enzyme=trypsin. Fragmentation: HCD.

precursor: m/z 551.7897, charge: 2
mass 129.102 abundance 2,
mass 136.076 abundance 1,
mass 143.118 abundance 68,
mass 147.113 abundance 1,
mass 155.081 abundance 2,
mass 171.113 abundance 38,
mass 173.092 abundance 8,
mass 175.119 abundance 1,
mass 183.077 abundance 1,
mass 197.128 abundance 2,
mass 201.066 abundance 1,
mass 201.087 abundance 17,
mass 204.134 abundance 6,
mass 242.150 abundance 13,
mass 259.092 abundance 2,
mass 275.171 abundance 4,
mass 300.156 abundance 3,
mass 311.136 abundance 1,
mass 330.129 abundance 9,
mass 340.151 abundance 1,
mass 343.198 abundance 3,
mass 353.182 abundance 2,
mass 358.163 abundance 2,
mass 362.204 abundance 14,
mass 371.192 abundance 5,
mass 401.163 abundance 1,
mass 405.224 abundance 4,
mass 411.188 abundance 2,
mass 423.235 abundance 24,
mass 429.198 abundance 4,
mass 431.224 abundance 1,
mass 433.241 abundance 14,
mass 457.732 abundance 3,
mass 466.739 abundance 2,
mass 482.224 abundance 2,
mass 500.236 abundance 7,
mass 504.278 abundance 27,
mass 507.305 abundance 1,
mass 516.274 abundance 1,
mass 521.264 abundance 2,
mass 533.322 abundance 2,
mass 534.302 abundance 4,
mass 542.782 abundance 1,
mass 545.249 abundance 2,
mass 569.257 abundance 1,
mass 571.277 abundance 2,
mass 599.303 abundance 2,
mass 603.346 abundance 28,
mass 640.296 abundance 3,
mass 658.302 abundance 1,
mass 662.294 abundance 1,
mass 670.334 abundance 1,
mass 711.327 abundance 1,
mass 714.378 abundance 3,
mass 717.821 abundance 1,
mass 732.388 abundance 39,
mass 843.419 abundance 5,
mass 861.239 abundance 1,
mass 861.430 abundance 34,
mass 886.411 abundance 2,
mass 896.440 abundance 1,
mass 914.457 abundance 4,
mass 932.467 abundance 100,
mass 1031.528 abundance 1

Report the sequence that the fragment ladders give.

The 2+ precursor at m/z 551.7897 corresponds to a neutral mass of 1101.565 Da.

y ladder from the C-terminus, baseline water + proton = 19.018:
y1 147.113: +128.095 = K
y2 204.134: +57.021 = G
y3 275.171: +71.037 = A
y4 362.204: +87.033 = S
y5 433.241: +71.037 = A
y6 504.278: +71.037 = A
y7 603.346: +99.068 = V
y8 732.388: +129.042 = E
y9 861.430: +129.042 = E
y10 932.467: +71.037 = A
y11 1031.528: +99.061 = V
Step from the last y ion to MH+: 71.04 = A

b-ion ladder, read starting at the N-terminus, from a single proton (1.007):
b2 171.113: +170.106 = a gap that may be A + V, or G + L/I (this step gives no order)
b3 242.150: +71.037 = A
b4 371.192: +129.042 = E
b5 500.236: +129.044 = E
b6 599.303: +99.067 = V
b7 670.334: +71.031 = A

The peptide matched here is AVAEEVAASAGK; its mass is calculated as 1101.567 Da.

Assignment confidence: 0.99
Peaks accounted for:
932.467  y10
143.118  a2
732.388  y8
171.113  b2
861.430  y9
603.346  y7
504.278  y6
201.087  int. AE
362.204  y4
433.241  y5
242.150  b3
330.129  int. AEE
173.092  int. AE-CO
500.236  b5
204.134  y2
371.192  b4
843.419  y9-H2O
275.171  y3
429.198  int. VAEE
914.457  y10-H2O
714.378  y8-H2O
300.156  int. VAE
343.198  a4
457.732  y10-H2O++
466.739  y10++
353.182  b4-H2O
259.092  int. EE
599.303  b6
482.224  b5-H2O
129.102  y1-H2O
358.163  int. EEV
147.113  y1
516.274  y11++
431.224  y9++
183.077  int. AE-H2O
1031.528  y11
542.782  p-H2O++
670.334  b7
340.151  int. EEV-H2O